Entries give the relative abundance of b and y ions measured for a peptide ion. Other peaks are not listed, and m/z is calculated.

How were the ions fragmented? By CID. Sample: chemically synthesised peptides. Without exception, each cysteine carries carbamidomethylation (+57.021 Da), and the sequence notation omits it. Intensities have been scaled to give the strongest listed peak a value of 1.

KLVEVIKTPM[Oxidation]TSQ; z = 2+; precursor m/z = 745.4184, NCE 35
234.11 | 0.030 y2
242.19 | 0.060 b2
335.16 | 0.030 y3
341.25 | 0.160 b3
341.73 | 0.050 b6^2
456.30 | 0.020 b8^2
470.30 | 0.140 b4
482.19 | 0.030 y4
510.77 | 0.010 y9^2
569.37 | 0.560 b5
575.29 | 0.040 y10^2
578.34 | 0.080 b10^2
579.24 | 0.810 y5
624.83 | 0.020 y11^2
628.87 | 0.090 b11^2
672.38 | 0.400 b12^2
680.29 | 0.560 y6
681.37 | 0.220 y12^2
682.45 | 1.000 b6
808.39 | 0.850 y7
810.54 | 0.480 b7
911.59 | 0.590 b8
921.47 | 0.960 y8
1008.65 | 0.030 b9
1020.54 | 0.440 y9
1149.58 | 0.420 y10
1155.68 | 0.110 b10
1248.65 | 0.370 y11
1256.73 | 0.030 b11
1343.76 | 0.090 b12
1361.73 | 0.200 y12

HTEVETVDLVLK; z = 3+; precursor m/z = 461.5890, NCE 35
147.11 | 0.054 y1
260.20 | 0.108 y2
298.64 | 0.162 b5^2
343.73 | 0.189 y6^2
349.16 | 0.351 b6^2
359.27 | 0.135 y3
368.16 | 0.135 b3
394.25 | 0.567 y7^2
398.70 | 0.270 b7^2
467.22 | 0.270 b4
472.35 | 0.135 y4
512.75 | 0.135 b9^2
562.29 | 0.270 b10^2
572.83 | 0.189 y10^2
587.38 | 1.000 y5
596.27 | 0.351 b5
618.83 | 0.243 b11^2
686.44 | 0.216 y6
697.32 | 0.162 b6
787.49 | 0.270 y7

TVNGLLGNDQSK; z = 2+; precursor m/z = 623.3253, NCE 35
201.12 | 0.100 b2
234.14 | 0.020 y2
315.17 | 0.020 b3
362.20 | 0.030 y3
372.19 | 0.020 b4
381.19 | 0.020 y7^2
437.74 | 0.010 y8^2
466.25 | 0.020 y9^2
477.23 | 0.060 y4
485.27 | 0.050 b5
523.27 | 0.880 y10^2
572.80 | 0.060 y11^2
591.27 | 0.200 y5
598.36 | 0.090 b6
648.29 | 1.000 y6
761.38 | 0.760 y7
874.46 | 0.120 y8
884.45 | 0.020 b9
931.48 | 0.150 y9
1012.51 | 0.030 b10
1045.53 | 0.230 y10
1099.54 | 0.030 b11

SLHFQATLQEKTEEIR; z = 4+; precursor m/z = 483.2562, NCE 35
201.12 | 0.032 b2
288.20 | 0.129 y2
307.16 | 0.032 b5^2
324.17 | 0.032 y5^2
338.18 | 0.065 b3
342.68 | 0.097 b6^2
344.85 | 0.065 y8^3
382.54 | 0.161 y9^3
388.22 | 0.032 y6^2
393.20 | 0.290 b7^2
416.23 | 0.194 y10^3
417.25 | 0.129 y3
428.56 | 0.613 b11^3
439.91 | 0.065 y11^3
449.74 | 0.258 b8^2
452.74 | 0.226 y7^2
462.25 | 0.097 b12^3
505.26 | 0.097 b13^3
513.77 | 0.129 b9^2
516.77 | 1.000 y8^2
546.29 | 0.065 y4
548.27 | 0.097 b14^3
573.31 | 0.613 y9^2
577.30 | 0.129 y14^3
578.29 | 0.065 b10^2
613.31 | 0.097 b5
615.00 | 0.065 y15^3
623.84 | 0.548 y10^2
647.34 | 0.097 y5
659.35 | 0.323 y11^2
684.35 | 0.097 b6
692.86 | 0.065 b12^2
785.39 | 0.097 b7

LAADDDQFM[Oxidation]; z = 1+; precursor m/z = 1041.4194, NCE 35
313.12 | 0.060 y2
371.19 | 0.030 b4
441.18 | 0.080 y3
486.22 | 0.110 b5
556.21 | 0.090 y4
601.25 | 0.130 b6
671.23 | 0.080 y5
729.30 | 0.450 b7
786.26 | 0.160 y6
857.30 | 0.800 y7
876.37 | 1.000 b8
928.34 | 0.030 y8

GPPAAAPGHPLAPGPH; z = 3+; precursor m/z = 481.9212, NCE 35
155.08 | 0.071 b2
252.13 | 0.024 b3
323.17 | 0.094 b4
344.69 | 0.035 y7^2
378.69 | 0.012 b9^2
394.21 | 0.094 b5
407.20 | 0.024 y4
413.22 | 0.035 y8^2
441.73 | 0.235 y9^2
465.25 | 0.247 b6
490.26 | 0.141 y10^2
519.28 | 0.012 b12^2
525.78 | 0.259 y11^2
561.30 | 0.212 y12^2
562.30 | 0.153 b7
567.81 | 0.059 b13^2
596.81 | 0.200 y13^2
645.34 | 1.000 y14^2
688.38 | 0.047 y7
979.51 | 0.012 y10

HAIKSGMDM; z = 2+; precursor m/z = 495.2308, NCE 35
150.06 | 0.020 y1
209.10 | 0.330 b2
265.09 | 0.070 y2
297.67 | 0.010 b6^2
322.19 | 0.070 b3
334.64 | 0.370 y6^2
363.19 | 0.040 b7^2
391.18 | 0.030 y7^2
396.13 | 0.050 y3
420.71 | 1.000 b8^2
426.70 | 0.020 y8^2
450.28 | 0.080 b4
540.18 | 0.080 y5
594.34 | 0.030 b6
668.27 | 0.120 y6
725.38 | 0.080 b7
781.36 | 0.440 y7
840.40 | 0.050 b8
852.40 | 0.260 y8

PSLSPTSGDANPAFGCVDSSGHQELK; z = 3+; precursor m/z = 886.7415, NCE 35
298.18 | 0.030 b3
356.19 | 0.020 y6^2
385.21 | 0.090 b4
389.24 | 0.020 y3
399.71 | 0.020 y7^2
443.22 | 0.040 y8^2
482.26 | 0.020 b5
500.74 | 0.040 y9^2
517.30 | 0.020 y4
550.27 | 0.030 y10^2
583.31 | 0.070 b6
630.29 | 0.030 y11^2
654.36 | 0.050 y5
658.80 | 0.040 y12^2
670.34 | 0.070 b7
711.38 | 0.050 y6
727.36 | 0.030 b8
732.33 | 0.100 y13^2
767.85 | 0.020 y14^2
798.41 | 0.090 y7
816.38 | 0.130 y15^2
842.39 | 0.200 b9
873.40 | 0.020 y16^2
908.92 | 0.050 y17^2
913.43 | 0.030 b10
966.43 | 0.040 y18^2
994.94 | 0.090 y19^2
1000.47 | 0.120 y9
1027.47 | 0.120 b11
1038.46 | 0.080 y20^2
1071.46 | 0.020 b22^2
1088.98 | 0.060 y21^2
1099.54 | 0.070 y10
1124.52 | 0.020 b12
1135.49 | 0.080 b23^2
1137.51 | 1.000 y22^2
1181.02 | 0.260 y23^2
1195.56 | 0.070 b13
1200.01 | 0.100 b24^2
1237.57 | 0.110 y24^2
1256.56 | 0.090 b25^2
1259.57 | 0.050 y11
1281.08 | 0.060 y25^2
1316.59 | 0.110 y12
1342.63 | 0.020 b14
1399.65 | 0.020 b15
1463.66 | 0.040 y13
1631.75 | 0.030 y15
1773.77 | 0.020 b18

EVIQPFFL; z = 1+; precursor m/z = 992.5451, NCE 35
279.17 | 0.010 y2
426.24 | 0.020 y3
470.26 | 0.050 b4
523.29 | 1.000 y4
651.35 | 0.180 y5
714.38 | 0.130 b6
764.43 | 0.090 y6
861.45 | 0.610 b7

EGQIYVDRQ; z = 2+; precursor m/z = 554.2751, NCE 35
303.18 | 0.076 y2
315.13 | 0.197 b3
397.21 | 0.015 y6^2
418.20 | 0.455 y3
428.21 | 0.106 b4
461.24 | 0.076 y7^2
481.24 | 0.106 b8^2
489.75 | 0.061 y8^2
517.27 | 0.621 y4
591.28 | 0.091 b5
680.34 | 1.000 y5
690.35 | 0.106 b6
793.42 | 0.242 y6
805.37 | 0.030 b7
961.47 | 0.167 b8

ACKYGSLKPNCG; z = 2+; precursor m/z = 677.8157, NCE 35
232.08 | 0.150 b2
236.07 | 0.070 y2
350.11 | 0.050 y3
360.17 | 0.160 b3
447.17 | 0.840 y4
503.26 | 0.010 b9^2
523.23 | 0.460 b4
560.28 | 0.030 b10^2
562.28 | 0.760 y10^2
575.26 | 0.420 y5
580.25 | 0.100 b5
640.30 | 0.200 b11^2
642.30 | 0.200 y11^2
667.29 | 0.060 b6
688.34 | 0.090 y6
775.38 | 0.180 y7
780.37 | 0.300 b7
832.40 | 0.860 y8
908.47 | 0.760 b8
995.46 | 1.000 y9
1005.52 | 0.020 b9
1119.56 | 0.070 b10
1123.56 | 0.200 y10

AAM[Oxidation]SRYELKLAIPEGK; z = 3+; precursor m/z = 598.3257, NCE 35
204.13 | 0.227 y2
364.22 | 0.015 y7^2
377.15 | 0.015 b4
413.18 | 0.030 b7^2
428.27 | 0.106 y8^2
430.23 | 0.515 y4
469.72 | 0.030 b8^2
484.81 | 0.409 y9^2
533.25 | 0.030 b5
533.77 | 0.061 b9^2
543.31 | 0.182 y5
549.33 | 0.121 y10^2
590.31 | 0.227 b10^2
614.35 | 0.455 y6
625.83 | 0.167 b11^2
682.37 | 0.167 b12^2
696.31 | 0.045 b6
708.91 | 0.030 y12^2
727.43 | 0.818 y7
730.90 | 0.030 b13^2
752.43 | 0.045 y13^2
795.42 | 1.000 b14^2
823.93 | 0.045 b15^2
825.36 | 0.667 b7
825.95 | 0.288 y14^2
855.53 | 0.061 y8
938.44 | 0.727 b8
1066.54 | 0.091 b9